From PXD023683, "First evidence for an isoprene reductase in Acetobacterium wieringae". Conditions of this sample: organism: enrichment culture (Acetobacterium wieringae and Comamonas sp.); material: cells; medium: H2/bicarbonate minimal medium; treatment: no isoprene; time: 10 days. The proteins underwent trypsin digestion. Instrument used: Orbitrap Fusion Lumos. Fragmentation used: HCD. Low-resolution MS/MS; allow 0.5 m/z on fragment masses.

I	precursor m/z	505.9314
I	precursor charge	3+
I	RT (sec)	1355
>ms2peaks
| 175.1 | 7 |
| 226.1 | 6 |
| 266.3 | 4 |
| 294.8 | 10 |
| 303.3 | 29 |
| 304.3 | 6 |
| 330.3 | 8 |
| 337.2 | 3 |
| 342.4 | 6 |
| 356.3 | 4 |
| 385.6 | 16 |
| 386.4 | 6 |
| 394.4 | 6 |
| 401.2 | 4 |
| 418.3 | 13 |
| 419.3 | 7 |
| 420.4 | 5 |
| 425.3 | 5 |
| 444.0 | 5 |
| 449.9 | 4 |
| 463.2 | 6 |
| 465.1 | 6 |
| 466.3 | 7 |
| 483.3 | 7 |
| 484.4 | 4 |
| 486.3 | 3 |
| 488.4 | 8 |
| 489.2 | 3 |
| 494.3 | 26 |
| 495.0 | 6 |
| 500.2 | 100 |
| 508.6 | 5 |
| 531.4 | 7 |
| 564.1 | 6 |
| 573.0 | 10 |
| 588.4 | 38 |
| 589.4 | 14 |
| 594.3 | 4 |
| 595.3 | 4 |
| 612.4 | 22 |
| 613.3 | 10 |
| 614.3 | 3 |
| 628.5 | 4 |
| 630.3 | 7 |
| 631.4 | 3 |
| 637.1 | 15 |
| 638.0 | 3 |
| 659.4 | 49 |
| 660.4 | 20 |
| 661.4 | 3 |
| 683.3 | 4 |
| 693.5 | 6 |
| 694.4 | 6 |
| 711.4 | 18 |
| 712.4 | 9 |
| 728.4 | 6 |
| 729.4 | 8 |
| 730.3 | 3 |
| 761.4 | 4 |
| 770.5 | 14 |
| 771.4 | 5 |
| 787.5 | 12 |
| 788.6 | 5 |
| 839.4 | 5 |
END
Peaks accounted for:
| m/z | ion |
|---|---|
| 175.1 | y1 |
| 226.1 | b2-H2O |
| 294.8 | y5²⁺ |
| 303.3 | y2 |
| 330.3 | y6²⁺ |
| 394.4 | y7²⁺ |
| 418.3 | y3 |
| 444.0 | y8²⁺ |
| 483.3 | b4-H2O |
| 500.2 | precursor-H2O³⁺ |
| 531.4 | y4 |
| 573.0 | y10²⁺ |
| 588.4 | y5 |
| 589.4 | y5 M+1 |
| 612.4 | b5-H2O |
| 630.3 | b5 |
| 631.4 | b5 M+1 |
| 637.1 | y11²⁺ |
| 659.4 | y6 |
| 660.4 | y6 M+1 |
| 711.4 | b6-H2O |
| 712.4 | b6-H2O M+1 |
| 729.4 | b6 |
| 730.3 | b6 M+1 |
| 770.5 | y7-NH3 |
| 771.4 | y7-NH3 M+1 |
| 787.5 | y7 |
| 788.6 | y7 M+1 |
| 839.4 | b7-H2O |
Assignment: ENKEEVQAGLDKR
Confidence: secure, 99%
Could also be: none
PTMs: none | Formula: C62H106N20O24 | Monoisotopic mass: 1514.7689 Da | Share of listed intensity explained: 68% | Backbone bonds with an ion: 10 of 12 | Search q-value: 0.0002 | Stretches of unproven order: E1-N2